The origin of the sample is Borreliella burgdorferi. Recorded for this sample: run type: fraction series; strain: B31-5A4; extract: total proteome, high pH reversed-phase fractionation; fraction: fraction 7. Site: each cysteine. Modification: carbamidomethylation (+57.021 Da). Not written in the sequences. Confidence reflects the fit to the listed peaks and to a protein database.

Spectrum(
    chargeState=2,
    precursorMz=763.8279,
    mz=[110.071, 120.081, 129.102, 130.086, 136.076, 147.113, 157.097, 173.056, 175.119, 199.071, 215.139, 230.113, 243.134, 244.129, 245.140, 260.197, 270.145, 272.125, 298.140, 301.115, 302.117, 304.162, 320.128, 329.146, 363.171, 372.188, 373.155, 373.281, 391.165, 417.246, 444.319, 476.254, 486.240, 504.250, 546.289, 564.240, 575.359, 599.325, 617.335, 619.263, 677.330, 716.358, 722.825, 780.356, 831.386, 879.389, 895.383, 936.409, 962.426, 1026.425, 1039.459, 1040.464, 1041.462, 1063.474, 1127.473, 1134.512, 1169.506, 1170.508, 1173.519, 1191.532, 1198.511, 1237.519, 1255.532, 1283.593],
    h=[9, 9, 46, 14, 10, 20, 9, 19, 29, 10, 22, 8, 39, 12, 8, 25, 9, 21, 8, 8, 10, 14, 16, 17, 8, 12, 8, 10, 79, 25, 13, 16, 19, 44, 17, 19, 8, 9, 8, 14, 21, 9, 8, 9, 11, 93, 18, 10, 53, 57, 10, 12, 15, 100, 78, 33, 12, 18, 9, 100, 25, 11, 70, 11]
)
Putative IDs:
1) DGVGATM[Oxidation]DSMELER: fair, 75%
2) DGVGATMDSM[Oxidation]ELER: speculative, 25%
Positional isomers that this scan does not fully resolve.
Observed mass: 1525.641 Da
Assignments for the first candidate: 1063.474 y9-64; 1191.532 y11-64; 879.389 y7; 1127.473 y9; 1255.532 y11; 1026.425 y8; 962.426 y8-64; 1134.512 y10-64; 175.119 y1; 1198.511 y10; 417.246 y3; 677.330 y5; 272.125 b3; 564.240 y9^2+; 173.056 b2; 546.289 y4; 329.146 b4; 320.128 internal ATM[Oxidation]; 304.162 y2; 619.263 y11-18^2+; 244.129 a3; 1237.519 y11-18; 302.117 internal ATM[Oxidation]-18; 230.113 internal GAT